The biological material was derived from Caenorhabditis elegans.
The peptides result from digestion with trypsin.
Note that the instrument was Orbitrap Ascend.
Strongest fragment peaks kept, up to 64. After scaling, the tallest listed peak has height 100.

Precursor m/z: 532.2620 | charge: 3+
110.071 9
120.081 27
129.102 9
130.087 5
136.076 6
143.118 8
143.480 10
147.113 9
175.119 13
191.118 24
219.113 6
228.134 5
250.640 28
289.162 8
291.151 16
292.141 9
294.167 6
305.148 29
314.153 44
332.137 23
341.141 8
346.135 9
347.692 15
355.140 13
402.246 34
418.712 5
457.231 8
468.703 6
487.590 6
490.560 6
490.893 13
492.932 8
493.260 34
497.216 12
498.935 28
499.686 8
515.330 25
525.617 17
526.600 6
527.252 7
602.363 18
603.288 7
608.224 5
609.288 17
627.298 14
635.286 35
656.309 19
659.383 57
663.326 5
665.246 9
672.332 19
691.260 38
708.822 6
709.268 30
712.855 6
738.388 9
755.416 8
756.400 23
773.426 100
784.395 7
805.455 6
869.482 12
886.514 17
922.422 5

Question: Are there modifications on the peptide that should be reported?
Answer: Yes, namely trioxidation on C4.

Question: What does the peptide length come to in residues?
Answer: The peptide has 13 residues.

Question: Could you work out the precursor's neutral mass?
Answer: 1593.764 Da [(m/z − 1.00728) × 3].

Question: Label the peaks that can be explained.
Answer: imm(H) (110.071); imm(Y) (136.076); y1+ (175.119); int. LN (228.134); y2+ (289.162); b2+ (294.167); b5-H2O++ (346.135); b5++ (355.140); y3+ (402.246); b3+ (457.231); b7++ (468.703); b8++ (497.216); y4+ (515.330); y5+ (602.363); b4+ (608.224); y6+ (659.383); b5-H2O+ (691.260); b5+ (709.268); y7-H2O+ (755.416); y7-NH3+ (756.400); y7+ (773.426); y8-NH3+ (869.482); y8+ (886.514)

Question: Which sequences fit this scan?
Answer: HRYC(triox)TLNGSILNR
Certainty: good, 90%
Competing matches: none in contention

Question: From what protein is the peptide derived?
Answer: Chromosome condensation protein dpy-27 (dpy-27, P48996), residues 744 to 756.

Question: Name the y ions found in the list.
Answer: y1, y2, y3, y4, y5, y6, y7 and y8.